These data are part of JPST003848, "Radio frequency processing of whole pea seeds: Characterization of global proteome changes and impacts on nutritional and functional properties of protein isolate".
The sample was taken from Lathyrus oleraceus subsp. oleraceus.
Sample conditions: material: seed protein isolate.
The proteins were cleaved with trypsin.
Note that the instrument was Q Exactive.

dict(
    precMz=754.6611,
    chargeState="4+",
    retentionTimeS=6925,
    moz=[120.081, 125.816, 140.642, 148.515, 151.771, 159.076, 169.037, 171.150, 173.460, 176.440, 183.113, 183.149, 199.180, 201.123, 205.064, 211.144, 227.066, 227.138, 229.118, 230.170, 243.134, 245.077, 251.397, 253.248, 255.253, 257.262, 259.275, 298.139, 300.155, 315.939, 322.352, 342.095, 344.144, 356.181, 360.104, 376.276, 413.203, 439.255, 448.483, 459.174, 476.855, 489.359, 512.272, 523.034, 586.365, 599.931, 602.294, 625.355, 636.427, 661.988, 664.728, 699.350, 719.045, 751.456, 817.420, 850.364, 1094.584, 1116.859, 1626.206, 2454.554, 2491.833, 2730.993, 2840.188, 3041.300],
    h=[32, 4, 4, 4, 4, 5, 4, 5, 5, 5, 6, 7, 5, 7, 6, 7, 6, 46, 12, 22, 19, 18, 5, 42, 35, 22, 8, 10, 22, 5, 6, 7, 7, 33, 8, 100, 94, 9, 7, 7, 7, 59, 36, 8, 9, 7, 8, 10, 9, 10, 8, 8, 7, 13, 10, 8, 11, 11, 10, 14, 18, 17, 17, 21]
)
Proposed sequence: (ac)-ALEGVLLGM(ox)GNPLLDISAVVDEDFLK(tmt)
Certainty: fairly high, 90%
Chemical formula: C133[13C]4H224N29[15N]O43S; Calculated monoisotopic mass: 3014.6089 Da; Precursor mass error: +2.1 ppm; Bonds covered: 10 of 25; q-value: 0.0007; Source protein: Adenosine kinase (KIW84_061963, A0A9D5A7P3)
Annotation: 120.081 = immonium F, 159.076 = internal SA, 183.113 = internal IS-H2O, 183.149 = internal PL-CO, 201.123 = internal IS, 205.064 = internal GM(ox), 211.144 = internal PL, 227.066 = internal DE-H2O, 227.138 = b2, 229.118 = internal LD, 230.170 = cleaved tag, 243.134 = internal LE, 245.077 = internal DE, 300.155 = internal LEG, 342.095 = internal DED-H2O, 344.144 = internal VDE, 356.181 = b3, 360.104 = internal DED, 376.276 = y1, 413.203 = b4, 439.255 = internal PLLD, 459.174 = internal VDED, 489.359 = y2, 512.272 = b5, 625.355 = b6, 636.427 = y3, 751.456 = y4, 1094.584 = y7